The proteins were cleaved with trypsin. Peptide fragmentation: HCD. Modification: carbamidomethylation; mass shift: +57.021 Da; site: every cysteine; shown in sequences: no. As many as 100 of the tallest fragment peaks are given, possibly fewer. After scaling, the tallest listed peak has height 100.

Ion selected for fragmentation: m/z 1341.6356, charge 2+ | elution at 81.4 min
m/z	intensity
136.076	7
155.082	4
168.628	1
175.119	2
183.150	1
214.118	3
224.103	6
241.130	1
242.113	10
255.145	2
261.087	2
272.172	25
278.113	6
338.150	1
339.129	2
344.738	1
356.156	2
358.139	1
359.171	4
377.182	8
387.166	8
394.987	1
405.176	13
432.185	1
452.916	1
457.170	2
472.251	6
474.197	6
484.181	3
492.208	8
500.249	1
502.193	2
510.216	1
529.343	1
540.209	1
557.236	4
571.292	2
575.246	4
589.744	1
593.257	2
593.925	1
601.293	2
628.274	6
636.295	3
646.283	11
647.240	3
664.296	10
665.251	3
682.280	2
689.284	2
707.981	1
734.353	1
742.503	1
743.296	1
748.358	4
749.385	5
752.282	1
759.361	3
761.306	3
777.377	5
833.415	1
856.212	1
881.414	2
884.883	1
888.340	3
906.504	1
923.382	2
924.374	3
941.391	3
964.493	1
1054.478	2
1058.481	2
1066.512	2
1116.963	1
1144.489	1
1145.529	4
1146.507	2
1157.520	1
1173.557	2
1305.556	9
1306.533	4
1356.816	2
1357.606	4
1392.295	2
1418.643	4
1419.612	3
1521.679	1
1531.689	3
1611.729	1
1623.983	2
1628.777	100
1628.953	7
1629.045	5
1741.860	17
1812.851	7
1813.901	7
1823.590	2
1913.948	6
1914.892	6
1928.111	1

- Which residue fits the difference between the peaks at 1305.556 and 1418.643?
  Spacing 113.087 -> leucine or isoleucine (L/I), residue mass 113.084.

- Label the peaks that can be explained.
  y1 +R (175.119); y2 +P (272.172); y4 +AE (472.251); y5 +E (601.293); y6 +F (748.358); y8 +YF (1058.481); y9 +S (1145.529); y10 +C (1305.556); y11 +L (1418.643); y13 +PL (1628.777); y14 +I (1741.860); y16 +TA (1913.948); b2 +YN (278.113); b4 +PG (432.185); b6 +SY (682.280); b9 +STA (941.391); b10 +I (1054.478); y2-NH3 (255.145); y13-NH3 (1611.729); b2-NH3 (261.087); b3-NH3 (358.139); b5-NH3 (502.193); b6-NH3 (665.251); b7-NH3 (752.282); b9-H2O (923.382); b9-NH3 (924.374); PG internal (155.082); PGS-H2O internal (224.103); PGS internal (242.113); NPGS internal (356.156); PGSY internal (405.176); PGSYS internal (492.208); PLLCS internal (571.292); PGSYST internal (593.257); PLLCSY internal (734.353); imm(Y) (136.076)

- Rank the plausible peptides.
  YNPGSYSTAIPLLCSYFFEAEPR - near certain, 99%

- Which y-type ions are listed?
  y1, y2, y4, y5, y6, y8, y9, y10, y11, y13, y14 and y16.

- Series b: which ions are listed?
  b2, b4, b6, b9 and b10.